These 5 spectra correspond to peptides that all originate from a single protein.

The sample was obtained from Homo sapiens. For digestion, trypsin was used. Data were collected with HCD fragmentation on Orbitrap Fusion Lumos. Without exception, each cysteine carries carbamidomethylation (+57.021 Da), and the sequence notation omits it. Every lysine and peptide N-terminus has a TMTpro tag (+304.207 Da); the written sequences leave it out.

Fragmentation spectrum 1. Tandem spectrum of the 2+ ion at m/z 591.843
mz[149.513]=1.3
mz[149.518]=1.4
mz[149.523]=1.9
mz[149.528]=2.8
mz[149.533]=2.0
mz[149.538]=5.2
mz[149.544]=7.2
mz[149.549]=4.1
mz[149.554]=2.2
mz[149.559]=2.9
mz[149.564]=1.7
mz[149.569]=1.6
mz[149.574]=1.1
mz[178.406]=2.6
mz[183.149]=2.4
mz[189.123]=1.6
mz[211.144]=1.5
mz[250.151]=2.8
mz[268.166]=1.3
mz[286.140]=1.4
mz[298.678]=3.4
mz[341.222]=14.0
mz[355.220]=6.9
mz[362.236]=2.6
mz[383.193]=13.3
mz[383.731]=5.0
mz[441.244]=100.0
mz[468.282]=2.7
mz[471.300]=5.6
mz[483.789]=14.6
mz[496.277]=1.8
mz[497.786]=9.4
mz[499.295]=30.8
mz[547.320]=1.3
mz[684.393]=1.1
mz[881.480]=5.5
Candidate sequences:
* GHPLGDIVA [almost certain]
Fragment annotation:
- y2 +VA, 189.123
- y7, 684.393
- b1 +G, 362.236
- b2 +H, 499.295
- b4++ +PL, 355.220
- b5++ +G, 383.731
- b6 +D, 881.480
- b6++, 441.244
- b7++ +I, 497.786
- b8++ +V, 547.320
- a2, 471.300
- internal-PL-CO, 183.149
- internal-PL, 211.144
- internal-PLG, 268.166
- internal-LGD, 286.140
- internal-PLGD, 383.193
- internal-PLGDI, 496.277

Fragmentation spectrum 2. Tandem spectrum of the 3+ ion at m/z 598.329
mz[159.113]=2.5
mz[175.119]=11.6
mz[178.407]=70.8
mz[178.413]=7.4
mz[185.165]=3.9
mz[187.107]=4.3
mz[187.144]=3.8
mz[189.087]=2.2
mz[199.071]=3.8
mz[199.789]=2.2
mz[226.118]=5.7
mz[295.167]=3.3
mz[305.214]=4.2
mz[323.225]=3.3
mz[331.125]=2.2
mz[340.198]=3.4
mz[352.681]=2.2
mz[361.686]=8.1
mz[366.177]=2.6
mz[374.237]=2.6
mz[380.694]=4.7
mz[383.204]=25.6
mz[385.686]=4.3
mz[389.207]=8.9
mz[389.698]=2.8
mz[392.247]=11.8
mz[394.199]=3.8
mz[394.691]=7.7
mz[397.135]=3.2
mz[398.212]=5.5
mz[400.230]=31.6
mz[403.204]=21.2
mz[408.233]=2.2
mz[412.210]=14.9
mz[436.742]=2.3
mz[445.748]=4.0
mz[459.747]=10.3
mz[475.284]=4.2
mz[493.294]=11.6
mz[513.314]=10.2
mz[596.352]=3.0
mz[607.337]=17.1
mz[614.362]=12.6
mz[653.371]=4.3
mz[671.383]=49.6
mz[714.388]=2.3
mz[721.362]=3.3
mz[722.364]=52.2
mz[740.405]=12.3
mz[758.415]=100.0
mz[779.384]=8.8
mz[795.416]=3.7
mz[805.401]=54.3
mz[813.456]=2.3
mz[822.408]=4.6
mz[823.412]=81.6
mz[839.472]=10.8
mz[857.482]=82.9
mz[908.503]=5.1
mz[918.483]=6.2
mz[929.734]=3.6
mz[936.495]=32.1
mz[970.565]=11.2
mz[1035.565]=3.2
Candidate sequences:
* STNDTIVSGTLPQR [almost certain]
Fragment annotation:
- y1 +R, 175.119
- y3 +PQ, 400.230
- y4 +L, 513.314
- y5 +T, 614.362
- y6 +G, 671.383
- y7 +S, 758.415
- y8 +V, 857.482
- y9 +I, 970.565
- b1 +S, 392.247
- b2 +T, 493.294
- b3 +N, 607.337
- b4 +D, 722.364
- b5 +T, 823.412
- b6 +I, 936.495
- b7 +V, 1035.565
- y3-NH3, 383.204
- y5-H2O, 596.352
- y6-H2O, 653.371
- y7-H2O, 740.405
- y8-H2O, 839.472
- b2-H2O, 475.284
- b5-H2O, 805.401
- b6-H2O, 918.483
- a5, 795.416
- a6, 908.503
- internal-VS-CO, 159.113
- internal-VS, 187.107
- internal-PQ, 226.118
- internal-TND, 331.125
- tag ion, 305.214

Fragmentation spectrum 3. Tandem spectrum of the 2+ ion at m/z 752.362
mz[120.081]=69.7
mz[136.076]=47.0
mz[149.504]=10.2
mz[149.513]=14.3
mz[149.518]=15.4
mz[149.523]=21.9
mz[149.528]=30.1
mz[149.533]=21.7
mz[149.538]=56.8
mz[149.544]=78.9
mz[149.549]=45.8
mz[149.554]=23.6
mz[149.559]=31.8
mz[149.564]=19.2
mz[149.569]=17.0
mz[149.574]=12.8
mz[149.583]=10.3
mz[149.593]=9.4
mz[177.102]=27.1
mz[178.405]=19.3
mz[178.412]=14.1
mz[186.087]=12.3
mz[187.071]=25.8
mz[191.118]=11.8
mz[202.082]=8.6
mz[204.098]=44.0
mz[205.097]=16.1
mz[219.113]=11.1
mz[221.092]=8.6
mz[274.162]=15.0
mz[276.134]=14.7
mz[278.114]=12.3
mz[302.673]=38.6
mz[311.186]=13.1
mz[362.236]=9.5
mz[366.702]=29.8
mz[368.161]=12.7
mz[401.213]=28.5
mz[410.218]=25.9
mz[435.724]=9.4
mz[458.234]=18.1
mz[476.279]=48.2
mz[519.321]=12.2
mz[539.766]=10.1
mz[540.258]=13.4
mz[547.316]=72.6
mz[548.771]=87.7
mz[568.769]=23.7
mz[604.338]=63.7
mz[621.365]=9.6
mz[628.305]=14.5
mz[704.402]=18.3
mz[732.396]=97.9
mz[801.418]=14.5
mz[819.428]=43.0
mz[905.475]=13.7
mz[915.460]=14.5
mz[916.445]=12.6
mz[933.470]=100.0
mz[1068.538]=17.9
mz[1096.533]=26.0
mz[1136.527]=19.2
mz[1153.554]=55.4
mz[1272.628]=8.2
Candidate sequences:
* GNAGQSNYGFAN [almost certain]
Fragment annotation:
- y2 +AN, 204.098
- b1 +G, 362.236
- b2 +N, 476.279
- b3 +A, 547.316
- b4 +G, 604.338
- b5 +Q, 732.396
- b6 +S, 819.428
- b7 +N, 933.470
- b8 +Y, 1096.533
- b9 +G, 1153.554
- y2-H2O, 186.087
- y2-NH3, 187.071
- b6-H2O, 801.418
- b7-H2O, 915.460
- b7-NH3, 916.445
- b9-NH3, 1136.527
- a3, 519.321
- a5, 704.402
- a7, 905.475
- a8, 1068.538
- internal-GF-CO, 177.102
- internal-FA-CO, 191.118
- internal-SN, 202.082
- internal-GF, 205.097
- internal-FA, 219.113
- internal-YG, 221.092
- internal-GFA, 276.134
- internal-NY, 278.114
- internal-YGF, 368.161
- Imm-F, 120.081
- Imm-Y, 136.076

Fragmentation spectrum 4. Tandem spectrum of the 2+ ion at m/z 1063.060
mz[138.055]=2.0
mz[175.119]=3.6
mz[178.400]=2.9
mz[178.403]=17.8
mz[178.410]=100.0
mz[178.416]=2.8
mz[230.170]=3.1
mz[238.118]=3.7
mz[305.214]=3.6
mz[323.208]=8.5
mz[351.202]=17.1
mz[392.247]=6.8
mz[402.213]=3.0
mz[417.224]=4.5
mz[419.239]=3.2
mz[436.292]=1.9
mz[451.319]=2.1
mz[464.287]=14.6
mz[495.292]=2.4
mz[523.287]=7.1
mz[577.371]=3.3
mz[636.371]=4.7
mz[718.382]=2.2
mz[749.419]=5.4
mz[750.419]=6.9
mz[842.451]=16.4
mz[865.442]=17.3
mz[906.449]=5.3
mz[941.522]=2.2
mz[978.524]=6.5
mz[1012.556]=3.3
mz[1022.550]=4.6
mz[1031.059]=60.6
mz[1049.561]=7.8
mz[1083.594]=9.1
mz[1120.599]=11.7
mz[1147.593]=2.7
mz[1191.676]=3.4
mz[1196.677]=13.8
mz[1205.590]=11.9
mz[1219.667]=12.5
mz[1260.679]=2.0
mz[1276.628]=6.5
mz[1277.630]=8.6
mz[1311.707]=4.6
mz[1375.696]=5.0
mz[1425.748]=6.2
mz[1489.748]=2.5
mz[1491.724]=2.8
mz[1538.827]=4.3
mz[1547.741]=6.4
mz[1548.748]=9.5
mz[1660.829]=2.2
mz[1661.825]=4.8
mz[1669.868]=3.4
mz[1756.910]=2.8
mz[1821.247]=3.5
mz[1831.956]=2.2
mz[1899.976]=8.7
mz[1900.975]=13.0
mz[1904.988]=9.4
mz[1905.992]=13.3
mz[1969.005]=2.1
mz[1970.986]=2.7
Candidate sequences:
* SMLNDIAAVPATAM[+15.9949]PFR [almost certain]
Fragment annotation:
- y1 +R, 175.119
- y3 +PF, 419.239
- y8, 906.449
- y11 +AAV, 1147.593
- y12 +I, 1260.679
- y13 +D, 1375.696
- y14 +N, 1489.748
- b1 +S, 392.247
- b2 +M, 523.287
- b3 +L, 636.371
- b4 +N, 750.419
- b5 +D, 865.442
- b6 +I, 978.524
- b7 +A, 1049.561
- b8 +A, 1120.599
- b9 +V, 1219.667
- y3-NH3, 402.213
- y8-CH4SO, 842.451
- y9-CH4SO, 941.522
- y10-CH4SO, 1012.556
- y11-CH4SO, 1083.594
- y12-CH4SO, 1196.677
- y13-CH4SO, 1311.707
- y14-CH4SO, 1425.748
- y15-CH4SO, 1538.827
- y16-CH4SO, 1669.868
- a2, 495.292
- a9, 1191.676
- prec-CH4SO++, 1031.059
- tag ion, 305.214

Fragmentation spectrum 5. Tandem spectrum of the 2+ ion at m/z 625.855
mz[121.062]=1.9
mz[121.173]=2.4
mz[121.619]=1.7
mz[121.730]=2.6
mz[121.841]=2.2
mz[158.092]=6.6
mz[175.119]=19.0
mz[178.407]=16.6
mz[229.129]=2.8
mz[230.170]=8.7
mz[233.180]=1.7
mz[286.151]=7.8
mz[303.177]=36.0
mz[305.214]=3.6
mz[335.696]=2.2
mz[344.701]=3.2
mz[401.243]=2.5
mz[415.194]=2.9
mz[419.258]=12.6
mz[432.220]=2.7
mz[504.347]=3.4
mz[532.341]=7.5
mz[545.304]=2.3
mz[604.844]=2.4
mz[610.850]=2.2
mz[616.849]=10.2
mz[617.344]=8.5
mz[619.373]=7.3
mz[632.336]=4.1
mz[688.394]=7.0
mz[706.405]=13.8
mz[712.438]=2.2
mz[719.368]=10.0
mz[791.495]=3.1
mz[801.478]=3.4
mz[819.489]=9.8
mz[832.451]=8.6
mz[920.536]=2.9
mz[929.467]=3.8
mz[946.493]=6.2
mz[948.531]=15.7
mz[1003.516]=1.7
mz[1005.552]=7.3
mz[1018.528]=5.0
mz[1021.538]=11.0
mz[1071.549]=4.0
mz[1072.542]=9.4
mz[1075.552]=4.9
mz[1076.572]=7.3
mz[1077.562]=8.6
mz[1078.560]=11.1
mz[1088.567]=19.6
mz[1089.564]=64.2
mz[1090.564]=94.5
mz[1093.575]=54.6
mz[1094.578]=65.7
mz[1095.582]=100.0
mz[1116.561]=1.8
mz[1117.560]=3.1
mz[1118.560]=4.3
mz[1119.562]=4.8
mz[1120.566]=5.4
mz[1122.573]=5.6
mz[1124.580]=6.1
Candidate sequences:
* NISSLEGAR [almost certain]
Fragment annotation:
- y1 +R, 175.119
- y3 +GA, 303.177
- y4 +E, 432.220
- y5 +L, 545.304
- y6 +S, 632.336
- y7 +S, 719.368
- y8 +I, 832.451
- b1 +N, 419.258
- b2 +I, 532.341
- b3 +S, 619.373
- b4 +S, 706.405
- b5 +L, 819.489
- b6 +E, 948.531
- b7 +G, 1005.552
- y1-NH3, 158.092
- y2-NH3, 229.129
- y3-NH3, 286.151
- y4-NH3, 415.194
- b4-H2O, 688.394
- b5-H2O, 801.478
- a2, 504.347
- a5, 791.495
- a6, 920.536
- prec-H2O++, 616.849
- prec-NH3++, 617.344
- tag ion, 305.214

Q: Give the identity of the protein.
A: Fatty acid synthase (FASN, P49327).